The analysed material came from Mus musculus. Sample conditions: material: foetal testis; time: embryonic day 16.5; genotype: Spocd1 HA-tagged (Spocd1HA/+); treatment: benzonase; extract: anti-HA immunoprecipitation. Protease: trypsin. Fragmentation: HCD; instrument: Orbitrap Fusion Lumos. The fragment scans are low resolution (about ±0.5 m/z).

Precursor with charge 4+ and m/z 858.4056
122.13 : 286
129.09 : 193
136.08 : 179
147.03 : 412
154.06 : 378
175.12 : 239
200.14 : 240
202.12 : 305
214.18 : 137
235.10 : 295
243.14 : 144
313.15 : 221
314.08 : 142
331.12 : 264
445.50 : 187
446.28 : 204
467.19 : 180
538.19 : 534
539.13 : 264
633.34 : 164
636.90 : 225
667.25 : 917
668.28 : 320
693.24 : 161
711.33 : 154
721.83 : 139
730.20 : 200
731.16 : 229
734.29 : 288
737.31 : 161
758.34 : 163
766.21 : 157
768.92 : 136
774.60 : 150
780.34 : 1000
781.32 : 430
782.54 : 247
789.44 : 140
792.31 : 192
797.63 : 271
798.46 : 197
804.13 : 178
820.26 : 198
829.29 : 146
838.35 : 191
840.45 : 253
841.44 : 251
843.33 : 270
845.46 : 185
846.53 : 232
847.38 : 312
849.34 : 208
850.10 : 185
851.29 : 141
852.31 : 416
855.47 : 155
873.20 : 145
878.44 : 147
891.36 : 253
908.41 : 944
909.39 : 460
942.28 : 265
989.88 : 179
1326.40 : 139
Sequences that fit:
#1 SM[+15.9949]TQSNTLTKDEDVQRDLENSLQIEAYER isolated at M+1 (confidence 0.45)
#2 SM[+15.9949]TQSNTLTKDEDVQR[+0.9840]DLENSLQIEAYER (confidence 0.25)
#3 SM[+15.9949]TQSNTLTKDEDVQRDLEN[+0.9840]SLQIEAYER (confidence 0.10)
Protein match: Serine/threonine-protein kinase MRCK beta (Cdc42bpb, Q7TT50); Protein's organism: Mus musculus; Observed mass: 3429.593 Da (M+1 peak)
Peak labels (first sequence):
m/z 136.08: immonium Y
m/z 175.12: y1
m/z 235.10: b2
m/z 467.19: y3
m/z 538.19: y4
m/z 667.25: y5
m/z 668.28: y5 isotope
m/z 734.29: b13^2
m/z 766.21: b7
m/z 780.34: y6
m/z 781.32: y6 isotope
m/z 891.36: y7-NH3
m/z 908.41: y7
m/z 909.39: y7 isotope